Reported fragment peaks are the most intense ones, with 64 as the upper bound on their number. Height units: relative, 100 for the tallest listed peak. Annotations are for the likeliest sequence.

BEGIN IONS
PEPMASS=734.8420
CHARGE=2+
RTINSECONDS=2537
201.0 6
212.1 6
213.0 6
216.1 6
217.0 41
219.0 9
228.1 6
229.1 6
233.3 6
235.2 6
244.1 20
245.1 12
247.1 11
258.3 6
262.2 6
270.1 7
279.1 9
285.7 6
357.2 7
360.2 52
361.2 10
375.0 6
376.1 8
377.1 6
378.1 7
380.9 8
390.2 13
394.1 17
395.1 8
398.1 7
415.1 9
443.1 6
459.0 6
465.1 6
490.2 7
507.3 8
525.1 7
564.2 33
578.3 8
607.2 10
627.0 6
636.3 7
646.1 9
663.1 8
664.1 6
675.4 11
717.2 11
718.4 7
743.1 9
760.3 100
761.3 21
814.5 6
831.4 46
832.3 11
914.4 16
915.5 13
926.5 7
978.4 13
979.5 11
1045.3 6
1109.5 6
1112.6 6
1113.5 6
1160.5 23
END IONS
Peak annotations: 217.0 [a2+], 245.1 [b2+], 360.2 [y3+ or b3+], 380.9 [y7++], 490.2 [y4-NH3+], 507.3 [y4+], 564.2 [y5+], 760.3 [y7+], 761.3 [y7+ 13C], 831.4 [y8+], 832.3 [y8+ 13C], 978.4 [y9+]
Best hit: IMDMM[Oxidation]APVGFGQR - strong
PTMs: oxidation on M5
Theoretical neutral mass: 1467.6673 Da
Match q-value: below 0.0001
Protein match: Transcription termination factor Rho (rho, Q03222)
Taxon: Bacillus subtilis
Precursor neutral mass: 1467.669 Da

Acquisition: Sample: Bacillus subtilis subsp. subtilis NCIB 3610 = ATCC 6051 = DSM 10. Experimental condition: strain: NCIB 3610; material: pellicle biofilm cells; time: 32 h. For digestion, trypsin was used. Fragmentation by HCD. Low-resolution MS/MS; allow 0.5 m/z on fragment masses.